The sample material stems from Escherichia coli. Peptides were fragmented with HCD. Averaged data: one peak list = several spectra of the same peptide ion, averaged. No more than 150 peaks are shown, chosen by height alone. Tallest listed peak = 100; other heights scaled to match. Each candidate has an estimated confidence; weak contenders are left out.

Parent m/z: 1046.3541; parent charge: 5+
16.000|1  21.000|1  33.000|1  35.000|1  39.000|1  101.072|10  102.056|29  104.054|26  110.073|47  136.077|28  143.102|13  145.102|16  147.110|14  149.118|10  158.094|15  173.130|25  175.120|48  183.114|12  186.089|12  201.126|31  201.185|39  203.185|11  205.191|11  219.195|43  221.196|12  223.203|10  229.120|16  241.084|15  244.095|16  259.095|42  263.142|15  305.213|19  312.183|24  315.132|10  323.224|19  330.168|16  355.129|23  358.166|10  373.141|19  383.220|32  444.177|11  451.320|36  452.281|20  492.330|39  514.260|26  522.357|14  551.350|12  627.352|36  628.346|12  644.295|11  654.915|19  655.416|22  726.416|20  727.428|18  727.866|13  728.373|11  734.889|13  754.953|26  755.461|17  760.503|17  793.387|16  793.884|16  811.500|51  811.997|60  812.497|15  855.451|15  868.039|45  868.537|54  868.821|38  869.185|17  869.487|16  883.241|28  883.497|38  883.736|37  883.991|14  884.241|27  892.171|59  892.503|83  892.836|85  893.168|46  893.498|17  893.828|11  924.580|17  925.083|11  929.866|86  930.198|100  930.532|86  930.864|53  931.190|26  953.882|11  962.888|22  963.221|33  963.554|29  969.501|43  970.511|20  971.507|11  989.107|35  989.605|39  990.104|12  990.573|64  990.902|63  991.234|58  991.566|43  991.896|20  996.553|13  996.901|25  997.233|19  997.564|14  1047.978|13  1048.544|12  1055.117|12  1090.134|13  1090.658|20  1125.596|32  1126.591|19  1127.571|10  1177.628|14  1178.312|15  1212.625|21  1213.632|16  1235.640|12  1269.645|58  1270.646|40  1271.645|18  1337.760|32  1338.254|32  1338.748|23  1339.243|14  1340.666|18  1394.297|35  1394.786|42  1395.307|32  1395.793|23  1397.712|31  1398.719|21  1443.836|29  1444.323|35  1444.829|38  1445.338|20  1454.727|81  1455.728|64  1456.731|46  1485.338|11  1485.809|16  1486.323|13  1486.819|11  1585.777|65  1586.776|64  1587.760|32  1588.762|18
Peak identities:
ion	m/z
y1 +R	175.120
y2 +H	312.183
y3 +A	383.220
y4 +M	514.260
y5 +L	627.352
y6 +V	726.416
y7 +E	855.451
y8 +N	969.501
y10 +GV	1125.596
y11 +S	1212.625
y12 +G	1269.645
y13 +A	1340.666
y14 +G	1397.712
y15 +G	1454.727
y15²⁺	727.866
y16 +M	1585.777
y16²⁺	793.387
y33³⁺	1127.571
b1 +[iTRAQ8plex]-F	452.281
b2 +V	551.350
b3²⁺ +K[iTRAQ8plex]	492.330
b6²⁺ +PLD	654.915
b8²⁺ +EA	754.953
b9²⁺ +L	811.500
b10²⁺ +I	868.039
b11²⁺ +L	924.580
b12²⁺ +E	989.107
b14²⁺ +MA	1090.134
b19²⁺	1337.760
b19³⁺	892.171
b20²⁺ +L	1394.297
b20³⁺	929.866
b21²⁺ +V	1443.836
b21³⁺	962.888
b22³⁺ +T	996.553
y1-NH3	158.094
b22-H2O²⁺	1485.338
b22-NH3²⁺	1485.809
internal VT-CO	173.130
internal VT-H2O	183.114
internal NA	186.089
internal VT	201.126
internal LD	229.120
internal EE-H2O	241.084
internal EN	244.095
internal EE	259.095
internal ENA	315.132
internal TVE	330.168
internal EEN-H2O	355.129
internal LDE	358.166
internal EEN	373.141
internal EENA	444.177
imm E	102.056
imm M	104.054
imm H	110.073
whole tag	305.213
y5+i	628.346
b6²⁺+i	655.416
y6+i	727.428
y15²⁺+i	728.373
b8²⁺+i	755.461
y16²⁺+i	793.884
b9²⁺+i	811.997
b9²⁺+2i	812.497
b10²⁺+i	868.537
b19³⁺+i	892.503
b19³⁺+2i	892.836
b19³⁺+3i	893.168
b11²⁺+i	925.083
b20³⁺+i	930.198
b20³⁺+2i	930.532
b20³⁺+3i	930.864
b21³⁺+i	963.221
b21³⁺+2i	963.554
y8+i	970.511
y8+2i	971.507
b12²⁺+i	989.605
b12²⁺+2i	990.104
b22³⁺+i	996.901
b22³⁺+2i	997.233
b22³⁺+3i	997.564
y10+i	1126.591
y11+i	1213.632
y12+i	1270.646
y12+2i	1271.645
b19²⁺+i	1338.254
b19²⁺+2i	1338.748
b19²⁺+3i	1339.243
b20²⁺+i	1394.786
b20²⁺+2i	1395.307
b20²⁺+3i	1395.793
y14+i	1398.719
b21²⁺+i	1444.323
b21²⁺+2i	1444.829
b21²⁺+3i	1445.338
y15+i	1455.728
y15+2i	1456.731
b22-NH3²⁺+i	1486.323
b22-NH3²⁺+2i	1486.819
y16+i	1586.776
y16+2i	1587.760
y16+3i	1588.762
Interpretation: [iTRAQ8plex]-FVK[iTRAQ8plex]PLDEALILEMAASHEALVTVEENAIMGGAGSGVNEVLMAHR
How sure: 0.99
Chemical formula: C215[13C]14H376N60[15N]2O70S3
Monoisotopic mass: 5226.7341 Da
Explained intensity: 76%
Cleavages seen: 29 of 43
Protein match: 1-deoxy-D-xylulose-5-phosphate synthase (dxs, P77488)
Protein positions: 534-577
Protein's organism: Escherichia coli
Order not shown by the fragments: P4-D6, E7-A8, M13-A14, A15-A19, V23-I28, G35-V36